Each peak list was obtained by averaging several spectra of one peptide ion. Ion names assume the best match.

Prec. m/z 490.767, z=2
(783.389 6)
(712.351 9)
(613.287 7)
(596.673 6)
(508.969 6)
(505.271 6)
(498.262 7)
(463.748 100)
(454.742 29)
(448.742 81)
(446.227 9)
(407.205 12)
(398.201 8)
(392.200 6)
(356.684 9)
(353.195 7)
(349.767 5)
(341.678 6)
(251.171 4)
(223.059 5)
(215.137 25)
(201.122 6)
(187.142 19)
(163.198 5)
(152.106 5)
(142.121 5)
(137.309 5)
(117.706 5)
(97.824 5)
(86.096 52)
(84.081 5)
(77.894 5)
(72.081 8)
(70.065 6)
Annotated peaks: 215.137: b2; 187.142: a2; 72.081: imm V; 86.096: imm L/I
Candidates:
1. LTVDK(+162.05)SR [uncertain, 60%]
2. other [uncertain, 40%]

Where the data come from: Fragmentation mode: HCD.